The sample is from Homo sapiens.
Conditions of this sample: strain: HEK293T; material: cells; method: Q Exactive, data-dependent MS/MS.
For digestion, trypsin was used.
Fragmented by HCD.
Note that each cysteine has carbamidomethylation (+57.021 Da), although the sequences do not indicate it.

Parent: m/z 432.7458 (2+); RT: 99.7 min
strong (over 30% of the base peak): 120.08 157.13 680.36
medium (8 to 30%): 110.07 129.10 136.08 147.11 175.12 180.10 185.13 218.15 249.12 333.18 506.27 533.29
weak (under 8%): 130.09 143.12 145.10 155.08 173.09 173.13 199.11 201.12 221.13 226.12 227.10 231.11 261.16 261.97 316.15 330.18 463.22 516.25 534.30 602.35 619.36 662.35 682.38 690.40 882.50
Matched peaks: 147.11 y1 +K, 218.15 y2 +A, 333.18 y3 +D, 533.29 y5 +TV, 680.36 y6 +F, 185.13 b2 +AI, 129.10 y1-18, 130.09 y1-17, 201.12 y2-17, 316.15 y3-17, 662.35 y6-18, 157.13 a2, 221.13 int FT-28, 231.11 int FT-18, 249.12 int FT, 463.22 int FTVD, 120.08 immonium F
Peptide: AIFTVDAK
Certainty: 0.99
Close rivals: -
Molecular formula: C40H65N9O12
Mass error: +2.1 ppm
Backbone bonds with an ion: 5 of 7
Protein: PAS domain-containing serine/threonine-protein kinase (PASK, Q96RG2)
Species: Homo sapiens
Order not fixed by the main ion series: A1-I2, T4-V5